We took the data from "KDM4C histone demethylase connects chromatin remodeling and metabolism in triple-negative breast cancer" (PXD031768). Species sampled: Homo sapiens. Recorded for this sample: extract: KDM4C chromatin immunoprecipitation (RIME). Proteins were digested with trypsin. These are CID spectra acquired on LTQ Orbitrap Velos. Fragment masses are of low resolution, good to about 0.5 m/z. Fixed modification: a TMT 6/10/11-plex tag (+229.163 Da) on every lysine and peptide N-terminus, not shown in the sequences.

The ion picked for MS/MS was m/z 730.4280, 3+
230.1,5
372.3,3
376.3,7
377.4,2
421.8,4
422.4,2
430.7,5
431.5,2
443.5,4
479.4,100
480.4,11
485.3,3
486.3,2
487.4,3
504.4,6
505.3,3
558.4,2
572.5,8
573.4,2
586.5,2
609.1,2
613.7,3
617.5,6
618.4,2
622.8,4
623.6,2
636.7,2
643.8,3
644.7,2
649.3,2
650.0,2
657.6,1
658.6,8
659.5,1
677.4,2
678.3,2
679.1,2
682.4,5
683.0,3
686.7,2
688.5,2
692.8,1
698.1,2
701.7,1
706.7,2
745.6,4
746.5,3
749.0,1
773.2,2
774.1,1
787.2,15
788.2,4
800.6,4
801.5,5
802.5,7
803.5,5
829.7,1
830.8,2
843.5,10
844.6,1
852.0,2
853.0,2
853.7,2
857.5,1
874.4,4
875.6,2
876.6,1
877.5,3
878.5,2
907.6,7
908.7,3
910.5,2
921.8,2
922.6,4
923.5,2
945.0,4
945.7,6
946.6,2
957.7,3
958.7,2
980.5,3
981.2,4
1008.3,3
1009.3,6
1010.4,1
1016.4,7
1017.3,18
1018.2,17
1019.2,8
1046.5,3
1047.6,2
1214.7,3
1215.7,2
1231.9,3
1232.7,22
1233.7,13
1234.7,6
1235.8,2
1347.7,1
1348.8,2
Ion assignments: {"y1 +K": 376.3, "y2 +Q": 504.4, "y3 +L": 617.5, "y4 +Q": 745.6, "y6 +AE": 945.7, "y9 +GET": 1232.7, "y10 +N[Deamidated]": 1347.7, "y11^2 +K": 853.0, "b2 +AA": 372.3, "b3 +L": 485.3, "b5 +KN[Deamidated]": 957.7, "b5^2": 479.4, "b7^2 +GE": 572.5, "b9^2 +TA": 658.6, "b11^2 +EQ": 787.2, "b12^2 +L": 843.5, "b13^2 +Q": 907.6, "y2-NH3": 487.4, "y9-H2O": 1214.7, "y1 13C": 377.4, "y3 13C": 618.4, "y6 13C": 946.6, "b5 13C": 958.7, "y9-H2O 13C": 1215.7, "y9 13C": 1233.7}
Likeliest peptide: AALKN[Deamidated]GETAEQLQK
P(correct): 99%
Modifications: deamidation on N5
Elemental formula: C87[13C]12H168N21[15N]3O30
Precursor error: -2.3 ppm
Intensity explained: 49%
Bonds covered: 11 of 13
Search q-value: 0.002
From protein: Protein mono-ADP-ribosyltransferase PARP4 (PARP4, Q9UKK3)
Measured neutral mass: 2188.262 Da